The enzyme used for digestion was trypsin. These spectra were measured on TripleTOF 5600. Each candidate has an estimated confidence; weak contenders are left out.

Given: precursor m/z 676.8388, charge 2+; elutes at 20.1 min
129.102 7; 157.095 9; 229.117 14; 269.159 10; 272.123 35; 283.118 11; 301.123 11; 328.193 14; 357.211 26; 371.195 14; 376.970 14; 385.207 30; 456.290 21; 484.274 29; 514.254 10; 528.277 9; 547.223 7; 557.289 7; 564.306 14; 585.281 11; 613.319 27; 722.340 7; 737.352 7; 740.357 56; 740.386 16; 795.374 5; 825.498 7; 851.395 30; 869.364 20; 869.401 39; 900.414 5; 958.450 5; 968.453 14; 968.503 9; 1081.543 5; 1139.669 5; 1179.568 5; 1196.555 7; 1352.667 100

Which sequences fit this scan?
GVDLVEPDGTTIH
Posterior probability: 99%

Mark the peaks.
129.102 = a2; 157.095 = b2; 229.117 = int DL; 269.159 = y2; 272.123 = b3; 357.211 = a4; 385.207 = b4; 484.274 = b5; 528.277 = y5; 585.281 = int PDGTTI; 613.319 = b6; 722.340 = y7-H2O; 740.357 = y7; 851.395 = y8-H2O; 869.401 = y8; 968.453 = y9; 1081.543 = y10; 1179.568 = b12-H2O; 1352.667 = parent

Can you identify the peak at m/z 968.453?
The peak at m/z 968.453 is assigned to y9, which represents the last 9 residues (VEPDGTTIH), charge 1+.